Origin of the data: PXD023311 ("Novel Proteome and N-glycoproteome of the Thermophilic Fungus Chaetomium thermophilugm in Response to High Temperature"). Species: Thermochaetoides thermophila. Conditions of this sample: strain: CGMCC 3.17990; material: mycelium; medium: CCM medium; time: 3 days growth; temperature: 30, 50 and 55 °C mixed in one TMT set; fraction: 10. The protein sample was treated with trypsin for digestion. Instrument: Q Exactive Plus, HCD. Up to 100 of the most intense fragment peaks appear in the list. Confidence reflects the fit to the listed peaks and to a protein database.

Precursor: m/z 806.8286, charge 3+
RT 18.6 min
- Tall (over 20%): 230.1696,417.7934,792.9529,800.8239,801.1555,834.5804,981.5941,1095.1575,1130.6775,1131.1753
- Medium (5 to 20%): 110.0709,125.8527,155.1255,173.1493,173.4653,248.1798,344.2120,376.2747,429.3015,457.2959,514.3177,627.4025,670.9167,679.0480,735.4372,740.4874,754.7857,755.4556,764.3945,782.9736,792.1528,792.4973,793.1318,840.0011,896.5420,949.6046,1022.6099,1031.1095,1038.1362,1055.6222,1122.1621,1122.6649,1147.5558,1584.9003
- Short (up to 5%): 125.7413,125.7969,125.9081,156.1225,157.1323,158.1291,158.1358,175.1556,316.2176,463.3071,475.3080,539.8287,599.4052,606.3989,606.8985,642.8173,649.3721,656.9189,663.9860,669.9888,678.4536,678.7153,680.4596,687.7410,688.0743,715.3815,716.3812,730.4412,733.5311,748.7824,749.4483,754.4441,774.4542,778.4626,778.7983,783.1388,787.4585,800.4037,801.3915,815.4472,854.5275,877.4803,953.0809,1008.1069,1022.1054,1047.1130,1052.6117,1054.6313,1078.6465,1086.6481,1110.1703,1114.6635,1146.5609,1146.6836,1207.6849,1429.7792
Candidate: [TMT6plex]-NLGLLNK[TMT6plex]EEDTK[TMT6plex]K[TMT6plex], very high
Chemical formula: C96[13C]16H192N22[15N]4O31
Theoretical neutral mass: 2417.4665 Da
Error: -1.0 ppm
Bond coverage: 12 of 12
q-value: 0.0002
Neutral mass: 2417.464 Da
Order not fixed by the main ion series: none
Peak assignments: 230.1696 -> cleaved tag | 316.2176 -> a1 | 344.2120 -> b1 | 376.2747 -> y1 | 417.7934 -> y3^2 | 429.3015 -> a2 | 457.2959 -> b2 | 475.3080 -> y4^2 | 514.3177 -> b3 | 539.8287 -> y5^2 | 599.4052 -> a4 | 606.3989 -> b7^2 | 606.8985 -> b7^2 isotope | 627.4025 -> b4 | 670.9167 -> b8^2 | 733.5311 -> y2 | 735.4372 -> b9^2 | 740.4874 -> b5 | 782.9736 -> y7^2 | 792.9529 -> b10^2 | 800.8239 -> precursor-H2O^3 | 801.1555 -> precursor-NH3^3 | 834.5804 -> y3 | 840.0011 -> y8^2 | 854.5275 -> b6 | 896.5420 -> y9^2 | 949.6046 -> y4 | 953.0809 -> y10^2 | 981.5941 -> y11^2 | 1022.1054 -> b12^2 | 1038.1362 -> y12^2 | 1078.6465 -> y5 | 1207.6849 -> y6 | 1584.9003 -> b10